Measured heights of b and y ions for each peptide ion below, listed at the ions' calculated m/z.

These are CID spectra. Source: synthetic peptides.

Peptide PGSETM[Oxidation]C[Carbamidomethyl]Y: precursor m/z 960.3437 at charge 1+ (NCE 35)
779.270:100 = b(7)
619.239:92 = b(6)
590.195:82 = y(4)
472.204:77 = b(5)
489.147:72 = y(3)
371.156:66 = b(4)
342.112:63 = y(2)
806.270:38 = y(6)
863.291:34 = y(7)
719.237:8 = y(5)

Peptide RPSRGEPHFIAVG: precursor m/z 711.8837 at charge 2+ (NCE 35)
624.833:100 = b(11)++
674.368:57 = b(12)++
683.358:55 = b(6)
589.315:51 = b(10)++
532.773:36 = b(9)++
740.409:29 = y(7)
554.316:21 = b(5)
1266.659:16 = y(12)
463.740:15 = y(9)++
459.239:12 = b(8)++
1169.606:12 = y(11)
497.294:11 = b(4)
254.161:9 = b(2)
341.193:7 = b(3)
342.183:7 = b(6)++
506.297:7 = y(5)
541.791:7 = y(10)++
643.356:5 = y(6)
633.833:4 = y(12)++
926.473:4 = y(9)
370.708:3 = y(7)++
585.307:3 = y(11)++
780.411:3 = b(7)
917.470:3 = b(8)
1082.574:3 = y(10)
869.452:1 = y(8)

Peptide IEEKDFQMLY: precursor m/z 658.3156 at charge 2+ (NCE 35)
567.779:100 = b(9)++
554.264:41 = y(4)
511.237:36 = b(8)++
1021.466:33 = b(8)
890.425:17 = b(7)
1134.550:15 = b(9)
295.165:9 = y(2)
1073.497:8 = y(8)
762.367:6 = b(6)
243.134:5 = b(2)
426.206:5 = y(3)
372.177:4 = b(3)
500.271:4 = b(4)
615.298:4 = b(5)
445.716:3 = b(7)++
537.252:2 = y(8)++
816.360:2 = y(6)
944.455:2 = y(7)
601.774:1 = y(9)++
701.333:1 = y(5)

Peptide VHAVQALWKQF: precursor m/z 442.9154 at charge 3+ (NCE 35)
360.214:100 = b(7)++
608.319:97 = y(4)
581.330:60 = b(10)++
606.336:38 = b(6)
166.086:37 = y(1)
719.420:28 = b(7)
361.205:21 = y(5)++
304.663:16 = y(4)++
422.240:16 = y(3)
308.172:14 = b(3)
407.240:14 = b(4)
303.672:13 = b(6)++
268.153:11 = b(5)++
535.299:10 = b(5)
294.145:9 = y(2)
453.253:9 = b(8)++
721.403:8 = y(5)
517.301:7 = b(9)++
396.724:5 = y(6)++
792.440:4 = y(6)
545.806:2 = y(9)++
237.135:1 = b(2)
510.287:1 = y(8)++
614.335:1 = y(10)++
905.499:1 = b(8)
1033.594:1 = b(9)

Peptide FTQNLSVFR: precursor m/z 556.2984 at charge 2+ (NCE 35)
508.288:100 = y(4)
863.473:51 = y(7)
432.240:47 = y(7)++
322.187:46 = y(2)
735.415:44 = y(6)
604.309:33 = b(5)
421.256:28 = y(3)
621.372:23 = y(5)
482.764:21 = y(8)++
249.123:14 = b(2)
491.225:11 = b(4)
964.521:9 = y(8)
175.119:7 = y(1)
691.341:7 = b(6)
790.409:7 = b(7)
377.182:5 = b(3)
937.478:4 = b(8)
311.190:2 = y(5)++

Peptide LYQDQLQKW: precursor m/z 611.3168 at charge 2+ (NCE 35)
889.441:100 = b(7)
1017.536:95 = b(8)
333.192:84 = y(2)
945.479:67 = y(7)
554.775:58 = y(8)++
509.272:56 = b(8)++
817.420:56 = y(6)
761.383:40 = b(6)
205.097:39 = y(1)
473.243:37 = y(7)++
574.335:37 = y(4)
461.251:26 = y(3)
277.155:23 = b(2)
702.393:23 = y(5)
405.213:21 = b(3)
520.240:21 = b(4)
648.299:21 = b(5)
1108.542:5 = y(8)

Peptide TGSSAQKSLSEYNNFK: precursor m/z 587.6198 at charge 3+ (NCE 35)
801.892:100 = y(14)++
901.405:90 = y(7)
758.376:75 = y(13)++
685.330:69 = y(5)
714.859:53 = y(12)++
679.341:41 = y(11)++
451.206:35 = y(7)++
814.373:35 = y(6)
408.224:29 = y(3)
430.727:27 = b(9)++
522.267:27 = y(4)
860.447:27 = b(9)
538.765:22 = b(11)++
474.243:20 = b(10)++
830.402:20 = y(15)++
532.236:14 = b(6)
807.873:14 = b(15)++
747.363:12 = b(8)
404.178:10 = b(5)
507.748:10 = y(8)++
615.312:10 = y(10)++
620.296:10 = b(12)++
333.140:8 = b(4)
551.264:8 = y(9)++
734.339:8 = b(14)++
947.479:8 = b(10)
246.108:6 = b(3)
294.181:6 = y(2)
343.169:6 = y(5)++
660.331:6 = b(7)
677.318:6 = b(13)++
1076.522:6 = b(11)
330.669:4 = b(7)++
374.185:4 = b(8)++
1014.489:4 = y(8)
261.637:2 = y(4)++
1101.521:2 = y(9)

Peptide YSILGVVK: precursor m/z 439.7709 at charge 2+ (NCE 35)
628.439:100 = y(6)
515.355:47 = y(5)
251.103:40 = b(2)
402.271:38 = y(4)
715.471:31 = y(7)
477.271:8 = b(4)
364.187:7 = b(3)
246.181:5 = y(2)
314.723:5 = y(6)++
345.250:4 = y(3)
147.113:3 = y(1)
534.292:3 = b(5)
358.239:2 = y(7)++
732.429:2 = b(7)
633.361:1 = b(6)

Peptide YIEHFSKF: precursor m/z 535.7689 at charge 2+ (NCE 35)
453.229:100 = b(7)++
794.383:52 = y(6)
777.357:44 = b(6)
294.181:36 = y(2)
905.452:32 = b(7)
454.237:31 = y(7)++
277.155:25 = b(2)
665.341:24 = y(5)
166.086:19 = y(1)
389.182:16 = b(6)++
690.325:16 = b(5)
397.695:9 = y(6)++
381.213:7 = y(3)
406.197:7 = b(3)
543.256:7 = b(4)
333.174:4 = y(5)++
907.467:4 = y(7)

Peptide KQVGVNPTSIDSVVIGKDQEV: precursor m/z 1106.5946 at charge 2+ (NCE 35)
1042.547:100 = y(20)++
1073.584:62 = y(10)
1048.055:41 = b(20)++
1537.858:22 = b(15)
675.331:18 = y(6)
983.534:17 = b(19)++
788.415:16 = y(7)
1139.605:16 = b(11)
887.483:15 = y(8)
1024.579:15 = b(10)
919.505:14 = b(18)++
900.473:13 = y(17)++
1424.774:10 = b(14)
1325.706:9 = b(13)
626.362:7 = b(6)
651.351:7 = y(12)++
712.891:7 = b(14)++
911.495:7 = b(9)
978.518:7 = y(19)++
570.306:6 = b(11)++
797.944:6 = b(16)++
824.462:6 = b(8)
928.984:6 = y(18)++
1188.611:6 = y(11)
694.867:5 = y(13)++
745.391:5 = y(14)++
986.552:5 = y(9)
1226.638:5 = b(12)
1301.695:5 = y(12)
1586.827:5 = y(15)
512.793:4 = b(10)++
613.822:4 = b(12)++
618.309:4 = y(5)
723.415:4 = b(7)
769.433:4 = b(15)++
793.917:4 = y(15)++
512.319:3 = b(5)
1388.727:3 = y(13)
1594.880:3 = b(16)
1700.870:3 = y(16)
375.187:2 = y(3)
490.214:2 = y(4)
537.295:2 = y(10)++
594.809:2 = y(11)++
663.357:2 = b(13)++
850.939:2 = y(16)++
1489.774:2 = y(14)
1722.975:2 = b(17)
1799.938:2 = y(17)
1838.002:2 = b(18)
1856.960:2 = y(18)
413.251:1 = b(4)

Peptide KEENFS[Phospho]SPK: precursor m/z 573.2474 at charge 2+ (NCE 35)
501.230:100 = b(4)
331.198:53 = y(3)
498.196:40 = y(4)
509.200:38 = y(8)++
815.297:37 = b(6)
1017.392:31 = y(8)
244.166:30 = y(2)
645.264:29 = y(5)
500.195:24 = b(8)++
999.382:24 = b(8)
648.299:23 = b(5)
408.152:18 = b(6)++
902.329:18 = b(7)
387.187:16 = b(3)
451.668:16 = b(7)++
759.307:16 = y(6)
324.653:13 = b(5)++
444.679:13 = y(7)++
258.145:12 = b(2)
888.350:9 = y(7)
251.119:4 = b(4)++
323.136:3 = y(5)++
249.602:2 = y(4)++

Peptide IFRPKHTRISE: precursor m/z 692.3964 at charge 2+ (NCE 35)
967.532:100 = y(8)
417.261:35 = b(3)
518.812:30 = b(8)++
618.870:25 = b(10)++
742.384:13 = y(6)
562.320:12 = y(9)++
605.325:12 = y(5)
642.409:11 = b(5)
575.354:6 = b(9)++
779.468:6 = b(6)
635.854:5 = y(10)++
261.160:4 = b(2)
504.278:4 = y(4)
880.515:4 = b(7)
484.270:3 = y(8)++
870.479:3 = y(7)
440.761:2 = b(7)++
514.314:1 = b(4)